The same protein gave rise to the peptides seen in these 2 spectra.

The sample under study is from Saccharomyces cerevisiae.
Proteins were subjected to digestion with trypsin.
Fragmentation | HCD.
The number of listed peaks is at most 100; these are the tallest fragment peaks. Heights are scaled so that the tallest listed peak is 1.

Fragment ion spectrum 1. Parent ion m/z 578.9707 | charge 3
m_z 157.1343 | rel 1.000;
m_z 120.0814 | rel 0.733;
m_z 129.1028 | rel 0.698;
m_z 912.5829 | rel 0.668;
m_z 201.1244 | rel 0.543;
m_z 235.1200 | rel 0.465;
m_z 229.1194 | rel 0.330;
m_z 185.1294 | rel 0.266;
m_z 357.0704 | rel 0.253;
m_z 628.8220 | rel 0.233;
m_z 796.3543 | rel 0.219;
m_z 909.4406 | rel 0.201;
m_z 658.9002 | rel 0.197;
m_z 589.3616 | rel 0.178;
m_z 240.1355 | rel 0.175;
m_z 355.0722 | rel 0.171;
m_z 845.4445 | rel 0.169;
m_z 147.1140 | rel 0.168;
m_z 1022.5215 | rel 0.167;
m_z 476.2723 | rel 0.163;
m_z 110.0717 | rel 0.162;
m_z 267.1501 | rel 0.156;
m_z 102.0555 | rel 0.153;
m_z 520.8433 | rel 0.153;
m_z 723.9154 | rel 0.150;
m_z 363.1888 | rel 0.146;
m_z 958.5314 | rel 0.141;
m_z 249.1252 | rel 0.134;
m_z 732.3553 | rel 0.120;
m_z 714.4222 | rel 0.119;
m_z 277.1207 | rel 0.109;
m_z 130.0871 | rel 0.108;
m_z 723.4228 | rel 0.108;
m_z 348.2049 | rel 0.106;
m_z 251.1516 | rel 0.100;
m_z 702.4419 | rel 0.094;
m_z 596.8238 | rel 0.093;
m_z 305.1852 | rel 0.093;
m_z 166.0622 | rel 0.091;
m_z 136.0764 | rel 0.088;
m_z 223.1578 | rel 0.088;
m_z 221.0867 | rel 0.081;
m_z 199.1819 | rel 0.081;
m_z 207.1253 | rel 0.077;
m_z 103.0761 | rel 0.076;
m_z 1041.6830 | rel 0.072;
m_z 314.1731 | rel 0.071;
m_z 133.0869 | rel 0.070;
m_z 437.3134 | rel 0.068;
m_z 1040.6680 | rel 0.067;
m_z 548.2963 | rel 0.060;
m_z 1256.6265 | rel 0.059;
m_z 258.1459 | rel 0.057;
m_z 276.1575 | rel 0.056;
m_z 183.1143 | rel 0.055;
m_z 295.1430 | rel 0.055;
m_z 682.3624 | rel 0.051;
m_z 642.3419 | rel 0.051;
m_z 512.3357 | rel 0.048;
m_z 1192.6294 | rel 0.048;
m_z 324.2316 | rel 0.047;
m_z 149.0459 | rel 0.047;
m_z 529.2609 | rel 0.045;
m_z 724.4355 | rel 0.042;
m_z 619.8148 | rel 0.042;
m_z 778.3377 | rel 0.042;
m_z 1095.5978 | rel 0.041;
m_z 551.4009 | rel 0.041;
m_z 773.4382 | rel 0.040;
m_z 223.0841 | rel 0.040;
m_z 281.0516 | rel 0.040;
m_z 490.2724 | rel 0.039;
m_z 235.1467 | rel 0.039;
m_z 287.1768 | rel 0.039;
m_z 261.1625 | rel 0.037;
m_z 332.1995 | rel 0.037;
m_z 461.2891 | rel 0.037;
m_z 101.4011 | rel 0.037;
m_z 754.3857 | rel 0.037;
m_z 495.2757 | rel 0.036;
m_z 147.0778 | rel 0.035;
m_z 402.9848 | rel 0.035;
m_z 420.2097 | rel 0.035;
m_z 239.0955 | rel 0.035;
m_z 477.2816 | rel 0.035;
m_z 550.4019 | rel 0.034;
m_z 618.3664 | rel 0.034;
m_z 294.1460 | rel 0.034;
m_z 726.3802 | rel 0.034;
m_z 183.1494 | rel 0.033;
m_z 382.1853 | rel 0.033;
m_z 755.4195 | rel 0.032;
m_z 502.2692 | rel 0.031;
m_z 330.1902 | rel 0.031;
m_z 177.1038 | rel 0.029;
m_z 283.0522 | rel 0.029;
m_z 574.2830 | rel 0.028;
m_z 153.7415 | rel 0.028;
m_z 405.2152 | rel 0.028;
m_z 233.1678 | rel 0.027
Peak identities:
110.07: Imm-H
120.08: Imm-F
129.10: y1-H2O+
130.09: y1-NH3+
147.11: y1+
157.13: a2+
185.13: b2+
287.18: y3-H2O+
305.19: y3+
332.20: b3+
348.20: internal PHL
420.21: y4+
461.29: internal PHLI
495.28: internal FPHL
529.26: internal FFPH
574.28: y6-CH4SO+
596.82: y12-CH4SO++
619.81: y12-H2O++
628.82: y12++
732.36: y8-CH4SO+
778.34: y8-H2O+
796.35: y8+
845.44: y9-CH4SO+
909.44: y9+
958.53: y10-CH4SO+
1022.52: y10+
1256.63: y12+
Assignment: ALFFPHLIGTAM[+15.9949]DGTK (0.99)

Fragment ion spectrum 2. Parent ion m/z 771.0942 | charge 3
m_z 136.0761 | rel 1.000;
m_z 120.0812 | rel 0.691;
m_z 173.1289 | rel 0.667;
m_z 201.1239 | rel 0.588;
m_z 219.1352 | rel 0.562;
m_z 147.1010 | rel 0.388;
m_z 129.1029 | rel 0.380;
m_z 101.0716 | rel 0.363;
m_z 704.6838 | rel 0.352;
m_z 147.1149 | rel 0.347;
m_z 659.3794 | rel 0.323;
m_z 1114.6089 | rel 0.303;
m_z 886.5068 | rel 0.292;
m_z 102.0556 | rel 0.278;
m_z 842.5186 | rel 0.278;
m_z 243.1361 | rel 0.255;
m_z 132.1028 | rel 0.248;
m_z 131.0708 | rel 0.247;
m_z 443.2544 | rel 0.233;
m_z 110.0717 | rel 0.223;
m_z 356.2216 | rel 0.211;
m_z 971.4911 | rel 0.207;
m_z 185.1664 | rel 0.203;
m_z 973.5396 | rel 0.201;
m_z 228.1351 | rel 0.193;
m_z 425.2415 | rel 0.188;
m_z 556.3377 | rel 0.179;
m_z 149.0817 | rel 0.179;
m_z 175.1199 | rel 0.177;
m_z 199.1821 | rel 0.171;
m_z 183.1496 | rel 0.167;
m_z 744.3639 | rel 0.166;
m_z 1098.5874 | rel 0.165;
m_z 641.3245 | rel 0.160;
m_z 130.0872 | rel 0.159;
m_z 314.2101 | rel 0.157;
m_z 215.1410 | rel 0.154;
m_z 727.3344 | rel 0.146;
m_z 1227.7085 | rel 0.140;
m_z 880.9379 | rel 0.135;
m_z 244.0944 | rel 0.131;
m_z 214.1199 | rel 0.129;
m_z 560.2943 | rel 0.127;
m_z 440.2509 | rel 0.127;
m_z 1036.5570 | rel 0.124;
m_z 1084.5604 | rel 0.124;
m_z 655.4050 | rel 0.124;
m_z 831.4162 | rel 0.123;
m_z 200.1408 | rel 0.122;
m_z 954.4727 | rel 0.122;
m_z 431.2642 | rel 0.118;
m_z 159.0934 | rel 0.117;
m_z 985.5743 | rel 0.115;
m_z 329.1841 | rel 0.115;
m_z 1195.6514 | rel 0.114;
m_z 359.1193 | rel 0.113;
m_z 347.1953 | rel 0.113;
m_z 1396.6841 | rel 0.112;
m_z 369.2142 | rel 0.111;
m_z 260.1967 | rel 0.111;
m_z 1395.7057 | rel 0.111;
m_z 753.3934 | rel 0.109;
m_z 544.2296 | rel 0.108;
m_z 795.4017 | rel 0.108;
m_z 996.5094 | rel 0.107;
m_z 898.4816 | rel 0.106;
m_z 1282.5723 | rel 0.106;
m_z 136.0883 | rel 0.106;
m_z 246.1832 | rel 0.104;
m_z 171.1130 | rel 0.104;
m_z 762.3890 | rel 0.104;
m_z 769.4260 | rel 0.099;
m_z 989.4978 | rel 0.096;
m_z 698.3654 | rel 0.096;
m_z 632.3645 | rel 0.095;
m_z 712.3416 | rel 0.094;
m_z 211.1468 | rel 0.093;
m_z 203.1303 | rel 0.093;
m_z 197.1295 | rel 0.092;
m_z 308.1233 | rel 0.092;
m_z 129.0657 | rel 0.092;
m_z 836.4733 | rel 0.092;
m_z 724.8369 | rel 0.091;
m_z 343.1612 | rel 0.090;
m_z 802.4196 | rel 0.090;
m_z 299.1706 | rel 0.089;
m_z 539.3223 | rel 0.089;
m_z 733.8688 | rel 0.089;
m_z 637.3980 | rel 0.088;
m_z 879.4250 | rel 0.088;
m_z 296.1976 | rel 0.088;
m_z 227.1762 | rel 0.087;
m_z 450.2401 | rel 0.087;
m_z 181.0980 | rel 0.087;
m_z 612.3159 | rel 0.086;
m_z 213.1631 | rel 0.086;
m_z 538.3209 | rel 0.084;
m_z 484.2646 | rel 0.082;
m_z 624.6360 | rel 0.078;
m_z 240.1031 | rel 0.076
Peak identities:
101.07: Imm-Q
102.06: Imm-E
129.10: y1-H2O+
130.09: y1-NH3+
147.11: y1+
173.13: a2+
201.12: b2+
246.18: y2+
296.20: b3-H2O+
314.21: b3+
343.16: internal LND
356.22: internal IIE
431.26: y4+
612.32: b6-H2O+
659.38: y6+
727.33: b7-NH3+
744.36: b7+
886.51: y8+
954.47: b9-NH3+
971.49: b9+
985.57: y9+
1084.56: b10+
1114.61: y10+
1227.71: y11+
Assignment: LSLNDSNVQIIEVNLVENAVK (0.99)

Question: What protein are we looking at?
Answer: Mitochondrial ATPase complex subunit ATP10 (ATP10, P18496).

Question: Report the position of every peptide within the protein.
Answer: ALFFPHLIGTAMDGTK (113-128), LSLNDSNVQIIEVNLVENAVK (179-199).

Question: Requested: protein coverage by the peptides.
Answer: covered=37; length=279 residues; coverage=13%